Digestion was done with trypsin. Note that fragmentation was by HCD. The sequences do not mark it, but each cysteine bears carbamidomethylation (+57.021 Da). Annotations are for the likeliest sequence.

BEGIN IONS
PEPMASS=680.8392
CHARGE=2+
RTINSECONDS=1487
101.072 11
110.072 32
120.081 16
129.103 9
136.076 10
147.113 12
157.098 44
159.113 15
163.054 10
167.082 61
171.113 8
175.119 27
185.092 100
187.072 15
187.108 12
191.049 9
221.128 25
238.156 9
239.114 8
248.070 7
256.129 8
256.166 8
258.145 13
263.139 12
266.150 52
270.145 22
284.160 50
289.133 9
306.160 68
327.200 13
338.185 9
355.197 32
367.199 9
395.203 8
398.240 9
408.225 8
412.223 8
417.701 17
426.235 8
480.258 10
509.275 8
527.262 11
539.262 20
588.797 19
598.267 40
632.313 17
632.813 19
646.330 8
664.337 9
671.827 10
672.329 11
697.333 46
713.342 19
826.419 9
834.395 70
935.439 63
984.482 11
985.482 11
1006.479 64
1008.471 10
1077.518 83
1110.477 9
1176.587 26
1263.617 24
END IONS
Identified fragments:
175.119  y1 +R
306.160  y2 +M
598.267  y4 +YE
697.333  y5 +V
834.395  y6 +H
417.701  y6(2+)
935.439  y7 +T
1006.479  y8 +A
1077.518  y9 +A
539.262  y9(2+)
1176.587  y10 +V
588.797  y10(2+)
1263.617  y11 +S
632.313  y11(2+)
185.092  b2 +PS
284.160  b3 +V
355.197  b4 +A
426.235  b5 +A
664.337  b7 +TH
289.133  y2-17
167.082  b2-18
266.150  b3-18
408.225  b5-18
509.275  b6-18
646.330  b7-18
157.098  a2
256.166  a3
327.200  a4
398.240  a5
671.827  precursor-18(2+)
672.329  precursor-17(2+)
159.113  internal SV-28
171.113  internal VA
187.108  internal SV
239.114  internal TH
258.145  internal SVA
263.139  internal VY
338.185  internal THV
110.072  Imm-H
136.076  Imm-Y
632.813  y11(2+)+i
Best candidate: PSVAATHVYEMR
ID confidence: 0.99
Other possibilities: none in contention
Modifications: none
Formula: C59H93N17O18S
Monoisotopic mass: 1359.6605 Da
Error: +2.4 ppm
Share of listed intensity explained: 81%
Stretches of unproven order: Y9-E10